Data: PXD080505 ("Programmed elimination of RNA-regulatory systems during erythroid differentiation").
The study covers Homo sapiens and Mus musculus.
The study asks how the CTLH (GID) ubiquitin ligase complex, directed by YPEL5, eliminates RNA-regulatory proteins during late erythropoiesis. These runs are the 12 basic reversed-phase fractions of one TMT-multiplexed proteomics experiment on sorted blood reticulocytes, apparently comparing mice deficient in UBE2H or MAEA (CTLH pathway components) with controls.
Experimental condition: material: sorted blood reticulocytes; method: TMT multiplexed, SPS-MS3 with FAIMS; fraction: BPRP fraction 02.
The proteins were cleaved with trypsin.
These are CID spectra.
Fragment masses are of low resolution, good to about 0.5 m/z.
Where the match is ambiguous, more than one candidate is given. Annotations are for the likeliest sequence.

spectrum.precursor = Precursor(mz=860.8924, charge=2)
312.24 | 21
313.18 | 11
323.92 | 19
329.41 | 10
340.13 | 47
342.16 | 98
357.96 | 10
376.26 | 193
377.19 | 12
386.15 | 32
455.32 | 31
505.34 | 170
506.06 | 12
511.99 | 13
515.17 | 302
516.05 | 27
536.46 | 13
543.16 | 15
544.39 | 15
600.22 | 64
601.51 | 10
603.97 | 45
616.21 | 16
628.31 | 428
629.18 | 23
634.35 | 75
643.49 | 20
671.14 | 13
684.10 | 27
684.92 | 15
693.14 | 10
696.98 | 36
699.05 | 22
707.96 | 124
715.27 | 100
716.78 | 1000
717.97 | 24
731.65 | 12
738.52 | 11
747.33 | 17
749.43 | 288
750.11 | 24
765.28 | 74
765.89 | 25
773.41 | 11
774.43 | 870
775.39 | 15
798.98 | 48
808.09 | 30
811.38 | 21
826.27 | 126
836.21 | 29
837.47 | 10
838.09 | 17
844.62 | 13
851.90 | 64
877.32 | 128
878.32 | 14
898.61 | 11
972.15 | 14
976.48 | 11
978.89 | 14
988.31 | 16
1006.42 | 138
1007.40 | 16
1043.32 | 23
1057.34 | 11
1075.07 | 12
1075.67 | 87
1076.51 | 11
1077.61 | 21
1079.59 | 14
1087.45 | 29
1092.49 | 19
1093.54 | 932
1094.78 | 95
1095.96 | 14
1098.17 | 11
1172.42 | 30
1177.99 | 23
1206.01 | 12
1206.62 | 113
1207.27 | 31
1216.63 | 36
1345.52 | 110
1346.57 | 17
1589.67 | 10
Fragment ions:
m/z 376.26: y1 +K(tmt)
m/z 505.34: y2 +E
m/z 634.35: y3 +E
m/z 749.43: y4 +D
m/z 877.32: y5 +Q
m/z 1006.42: y6 +E
m/z 1093.54: y7 +S
m/z 1206.62: y8 +I
m/z 603.97: y8(2+)
m/z 716.78: y10(2+) +PE
m/z 774.43: y11(2+) +D
m/z 386.15: b3 +(ac)-MDP
m/z 515.17: b4 +E
m/z 628.31: b5 +I
m/z 715.27: b6 +S
m/z 1087.45: b9 +EQD
m/z 1216.63: b10 +E
m/z 1345.52: b11 +E
m/z 707.96: y10-18(2+)
m/z 826.27: b7-18
m/z 600.22: a5
m/z 851.90: precursor-18(2+)
m/z 377.19: y1 iso1
m/z 516.05: b4 iso1
m/z 629.18: b5 iso1
m/z 878.32: y5 iso1
m/z 1007.40: y6 iso1
m/z 1346.57: b11 iso1
Possible identities: {"(ac)-MDPEISEQDEEK(tmt)": "99%"}
Mods: acetylation on the N-terminus and a TMT 6/10/11-plex tag on K12
Elemental formula: C68[13C]4H114N15[15N]O30S
Explained intensity: 80%
Cleavages seen: 11 of 11
Order not shown by the fragments: none